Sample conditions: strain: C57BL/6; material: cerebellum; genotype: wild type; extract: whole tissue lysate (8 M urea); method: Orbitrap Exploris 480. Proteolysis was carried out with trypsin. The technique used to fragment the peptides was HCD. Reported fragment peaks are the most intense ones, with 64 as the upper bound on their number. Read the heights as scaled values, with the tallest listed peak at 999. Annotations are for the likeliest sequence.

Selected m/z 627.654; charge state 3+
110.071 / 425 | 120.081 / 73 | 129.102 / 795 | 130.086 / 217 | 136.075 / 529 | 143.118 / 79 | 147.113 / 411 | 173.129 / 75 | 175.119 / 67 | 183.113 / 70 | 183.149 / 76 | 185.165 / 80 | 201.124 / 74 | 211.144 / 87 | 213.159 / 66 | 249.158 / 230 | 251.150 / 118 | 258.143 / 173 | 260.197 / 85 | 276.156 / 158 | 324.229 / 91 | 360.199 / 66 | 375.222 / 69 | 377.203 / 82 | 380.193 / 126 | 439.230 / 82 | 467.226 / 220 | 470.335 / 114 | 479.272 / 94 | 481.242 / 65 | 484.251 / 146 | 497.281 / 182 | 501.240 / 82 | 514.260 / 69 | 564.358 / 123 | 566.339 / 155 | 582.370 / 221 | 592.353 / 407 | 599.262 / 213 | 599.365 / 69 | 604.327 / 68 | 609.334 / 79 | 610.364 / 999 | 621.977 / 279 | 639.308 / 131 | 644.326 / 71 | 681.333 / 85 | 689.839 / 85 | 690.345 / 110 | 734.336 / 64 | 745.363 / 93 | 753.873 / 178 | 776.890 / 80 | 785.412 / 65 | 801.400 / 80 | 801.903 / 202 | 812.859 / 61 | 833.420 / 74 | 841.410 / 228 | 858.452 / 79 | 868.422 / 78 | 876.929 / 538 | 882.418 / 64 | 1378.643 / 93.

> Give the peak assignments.
y1-H2O = 129.102 | y1-NH3 = 130.086 | Imm-Y = 136.075 | y1 = 147.113 | b2-NH3 = 183.113 | y2-H2O = 258.143 | y2 = 276.156 | y3 = 375.222 | b8^2 = 501.240 | y5 = 604.327 | p-NH3^3 = 621.977 | b10^2 = 639.308 | b11-NH3^2 = 681.333 | b11^2 = 689.839 | b11^2+i = 690.345 | b12-NH3^2 = 745.363 | b12^2 = 753.873 | y12^2 = 776.890 | y13^2 = 841.410 | y14-NH3^2 = 868.422 | y14^2 = 876.929

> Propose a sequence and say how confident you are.
KAENTRWDYLTQVEK
ID confidence: secure, 99%
Could also be: none